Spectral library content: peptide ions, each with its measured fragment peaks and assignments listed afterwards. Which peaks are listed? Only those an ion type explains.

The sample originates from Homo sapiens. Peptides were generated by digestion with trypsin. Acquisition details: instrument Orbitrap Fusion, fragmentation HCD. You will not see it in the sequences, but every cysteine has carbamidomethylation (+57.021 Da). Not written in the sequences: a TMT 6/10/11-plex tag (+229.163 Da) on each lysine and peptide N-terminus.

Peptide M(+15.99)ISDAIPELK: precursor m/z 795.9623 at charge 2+
230.170: 81.56% = intact tag; 376.275: 34.03% = y1; 377.204: 11.34% = b1
387.188: 3.29% = internal ISDA; 426.289: 7.92% = b2-CH4SO; 489.359: 21.81% = y2
513.322: 6.08% = b3-CH4SO; 628.348: 40.90% = b4-CH4SO; 692.346: 6.94% = b4
699.385: 42.17% = b5-CH4SO; 715.454: 95.50% = y4; 763.962: 100.00% = prec-CH4SO++
812.469: 38.26% = b6-CH4SO; 828.536: 7.50% = y5; 876.468: 7.95% = b6
899.575: 15.89% = y6; 1014.605: 5.06% = y7; 1038.567: 6.56% = b8-CH4SO
1101.627: 9.36% = y8
Est. probability: 0.99

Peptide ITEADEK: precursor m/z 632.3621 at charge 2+
230.169: 100.00% = intact tag; 315.258: 24.87% = a1; 343.254: 25.00% = b1
376.274: 17.96% = y1; 444.303: 8.92% = b2; 505.317: 37.15% = y2
573.341: 11.52% = b3; 620.346: 9.22% = y3; 644.371: 4.72% = b4
691.381: 12.81% = y4; 759.407: 24.47% = b5; 820.430: 11.35% = y5
888.442: 6.24% = b6; 921.473: 29.94% = y6
Est. probability: 0.99

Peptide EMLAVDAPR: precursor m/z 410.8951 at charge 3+
141.102: 3.10% = internal AP-CO; 143.118: 13.72% = internal AV-CO; 158.092: 7.70% = y1-NH3
169.098: 4.00% = internal AP; 171.112: 4.08% = internal AV; 175.119: 46.19% = y1
187.108: 3.39% = internal VD-CO; 215.102: 6.96% = internal VD; 230.170: 35.45% = intact tag
255.145: 49.19% = y2-NH3; 272.171: 22.41% = y2; 286.140: 4.32% = internal AVD
326.181: 6.78% = y3-NH3; 331.217: 14.49% = a1; 343.208: 84.18% = y3
359.212: 88.13% = b1; 440.224: 2.72% = y4-H2O; 441.209: 4.21% = y4-NH3
458.235: 68.31% = y4; 462.257: 19.29% = a2; 490.252: 100.00% = b2
540.279: 2.78% = y5-NH3; 557.303: 27.42% = y5; 575.341: 19.15% = a3
603.336: 74.32% = b3; 628.340: 15.66% = y6; 674.374: 36.82% = b4
Est. probability: 0.99

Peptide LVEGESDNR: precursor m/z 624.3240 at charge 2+
158.092: 6.92% = y1-NH3; 175.118: 24.52% = y1; 187.071: 4.20% = internal EG
203.065: 2.22% = internal SD; 230.169: 51.22% = intact tag; 271.150: 2.21% = y2-H2O
272.135: 23.34% = y2-NH3; 289.161: 100.00% = y2; 315.258: 16.36% = a1
343.253: 30.93% = b1; 404.189: 1.63% = y3; 414.326: 4.67% = a2
442.322: 15.45% = b2; 474.192: 2.25% = y4-NH3; 491.220: 8.87% = y4
543.368: 3.87% = a3; 571.363: 14.54% = b3; 615.318: 3.24% = prec-H2O++
615.811: 3.59% = prec-NH3++; 628.384: 9.27% = b4; 660.255: 3.04% = y6-NH3
677.282: 15.06% = y6; 729.436: 7.23% = a5; 757.429: 13.82% = b5
789.304: 1.51% = y7-NH3; 806.326: 9.54% = y7; 826.448: 2.28% = b6-H2O
905.395: 14.40% = y8; 941.466: 2.11% = b7-H2O; 959.486: 29.15% = b7
Est. probability: 0.99

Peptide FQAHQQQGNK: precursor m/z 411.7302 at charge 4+
120.080: 25.60% = F immonium; 230.170: 100.00% = intact tag; 357.199: 6.35% = b4++
376.274: 37.72% = y1; 421.227: 27.57% = b5++; 473.294: 9.18% = y2-NH3
476.744: 10.91% = b6-NH3++; 485.256: 21.86% = b6++; 490.315: 10.32% = y2
505.290: 7.08% = b2; 547.338: 5.82% = y3; 548.336: 7.31% = a3
576.335: 14.13% = b3; 713.390: 15.84% = b4
Est. probability: 0.99

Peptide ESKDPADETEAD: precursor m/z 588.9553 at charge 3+
134.045: 31.42% = y1; 205.081: 25.00% = y2; 213.087: 5.27% = internal DP
230.169: 9.17% = intact tag; 231.096: 7.43% = internal ET; 284.124: 4.60% = internal DPA
359.214: 6.21% = b1; 402.257: 6.74% = b3++; 459.768: 100.00% = b4++
508.292: 6.90% = b5++; 543.812: 37.18% = b6++; 560.323: 3.32% = internal SKD
601.326: 83.15% = b7++; 665.847: 34.01% = b8++; 707.366: 25.49% = b9-H2O++
716.380: 12.94% = b9++; 780.889: 8.45% = b10++; 918.530: 7.11% = b4
Est. probability: 0.99